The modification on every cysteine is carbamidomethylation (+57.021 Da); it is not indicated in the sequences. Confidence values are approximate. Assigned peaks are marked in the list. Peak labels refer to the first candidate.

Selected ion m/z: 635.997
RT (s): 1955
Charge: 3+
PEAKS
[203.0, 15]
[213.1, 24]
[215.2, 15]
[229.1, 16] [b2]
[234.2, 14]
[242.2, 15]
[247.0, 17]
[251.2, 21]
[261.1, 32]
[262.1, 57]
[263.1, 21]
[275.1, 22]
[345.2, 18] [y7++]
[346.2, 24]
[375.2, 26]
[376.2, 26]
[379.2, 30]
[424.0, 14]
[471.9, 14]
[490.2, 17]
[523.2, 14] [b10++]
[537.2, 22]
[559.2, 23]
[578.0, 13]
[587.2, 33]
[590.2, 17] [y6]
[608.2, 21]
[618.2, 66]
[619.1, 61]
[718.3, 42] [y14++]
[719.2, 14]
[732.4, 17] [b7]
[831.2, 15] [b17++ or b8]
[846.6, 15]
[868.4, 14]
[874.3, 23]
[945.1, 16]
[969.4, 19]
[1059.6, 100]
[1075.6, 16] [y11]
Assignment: NNVSGFLVDVGDVTAATAR - probable, 90%
Mods: none | Molecular formula: C81H132N24O29 | Monoisotopic mass: 1904.9592 Da | Cleavages seen: 7 of 18 | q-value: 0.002 | From protein: N-acetyl-alpha-D-glucosaminyl L-malate synthase (bshA, P42982) | Protein positions: 313-331 | Species: Bacillus subtilis | Measured neutral mass: 1904.969 Da

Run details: The sample analysed here came from Bacillus subtilis subsp. subtilis NCIB 3610 = ATCC 6051 = DSM 10. Sample conditions: strain: NCIB 3610; material: pellicle biofilm cells; time: 28 h. Proteolysis was carried out with trypsin. Fragmentation was carried out by HCD. Fragment m/z values are accurate only to about 0.5.